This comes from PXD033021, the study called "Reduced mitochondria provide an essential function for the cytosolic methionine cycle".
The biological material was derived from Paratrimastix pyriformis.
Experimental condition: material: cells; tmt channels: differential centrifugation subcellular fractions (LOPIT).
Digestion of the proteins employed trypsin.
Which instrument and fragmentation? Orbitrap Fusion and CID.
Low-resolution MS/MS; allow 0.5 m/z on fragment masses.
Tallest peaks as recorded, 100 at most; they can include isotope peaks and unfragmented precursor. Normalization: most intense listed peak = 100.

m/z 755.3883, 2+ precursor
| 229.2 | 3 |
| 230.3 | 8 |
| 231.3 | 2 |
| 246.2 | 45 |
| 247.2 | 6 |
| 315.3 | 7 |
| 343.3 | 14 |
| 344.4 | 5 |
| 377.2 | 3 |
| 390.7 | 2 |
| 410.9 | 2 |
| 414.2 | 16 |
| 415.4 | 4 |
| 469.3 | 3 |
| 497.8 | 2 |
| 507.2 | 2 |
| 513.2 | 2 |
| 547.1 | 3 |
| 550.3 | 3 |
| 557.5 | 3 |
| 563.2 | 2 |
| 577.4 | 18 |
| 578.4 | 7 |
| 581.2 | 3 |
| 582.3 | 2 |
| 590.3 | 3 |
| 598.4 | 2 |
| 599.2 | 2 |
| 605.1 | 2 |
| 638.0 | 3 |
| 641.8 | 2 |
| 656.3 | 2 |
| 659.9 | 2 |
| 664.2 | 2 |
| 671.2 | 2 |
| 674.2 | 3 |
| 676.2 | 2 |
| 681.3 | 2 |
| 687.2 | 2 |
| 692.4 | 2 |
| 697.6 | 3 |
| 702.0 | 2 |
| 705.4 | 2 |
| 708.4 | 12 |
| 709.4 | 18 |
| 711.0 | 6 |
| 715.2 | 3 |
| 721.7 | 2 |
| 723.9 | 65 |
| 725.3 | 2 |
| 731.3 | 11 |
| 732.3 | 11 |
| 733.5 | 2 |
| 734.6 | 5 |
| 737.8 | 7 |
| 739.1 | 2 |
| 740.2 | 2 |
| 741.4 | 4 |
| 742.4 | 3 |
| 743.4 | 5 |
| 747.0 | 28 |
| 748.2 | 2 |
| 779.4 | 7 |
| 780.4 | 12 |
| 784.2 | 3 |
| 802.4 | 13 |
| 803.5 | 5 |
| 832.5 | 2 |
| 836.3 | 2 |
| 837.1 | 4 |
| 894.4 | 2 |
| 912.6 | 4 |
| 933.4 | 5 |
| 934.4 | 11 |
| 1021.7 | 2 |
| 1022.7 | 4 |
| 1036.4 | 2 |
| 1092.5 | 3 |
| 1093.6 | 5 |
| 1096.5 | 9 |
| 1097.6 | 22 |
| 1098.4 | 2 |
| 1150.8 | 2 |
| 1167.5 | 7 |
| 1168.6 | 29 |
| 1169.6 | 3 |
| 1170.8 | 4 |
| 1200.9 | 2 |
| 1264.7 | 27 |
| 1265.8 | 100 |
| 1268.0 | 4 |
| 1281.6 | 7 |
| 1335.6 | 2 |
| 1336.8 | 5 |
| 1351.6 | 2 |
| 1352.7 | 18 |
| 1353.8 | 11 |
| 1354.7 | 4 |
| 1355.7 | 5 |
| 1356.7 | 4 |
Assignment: [+229.1629]-LAYMAGGQAGDAR
ID confidence: very strong, 99%
PTMs: a TMT 6/10/11-plex tag on the N-terminus
Calculated monoisotopic mass: 1508.7609 Da
Error: +0.8 ppm
Intensity explained: 29%
Backbone bonds with an ion: 8 of 12
Protein's organism: Paratrimastix pyriformis
Precursor neutral mass: 1508.762 Da
Stretches of unproven order: G6-A9, G10-D11
Peak identities: 246.2 y2; 731.3 y8; 802.4 y9; 933.4 y10; 1096.5 y11; 1167.5 y12; 343.3 b1; 414.2 b2; 577.4 b3; 708.4 b4; 779.4 b5; 1092.5 b9; 1264.7 b11; 1335.6 b12; 229.2 y2-NH3; 599.2 y6-H2O; 656.3 y7-H2O; 315.3 a1; 578.4 b3+i; 803.5 y9+i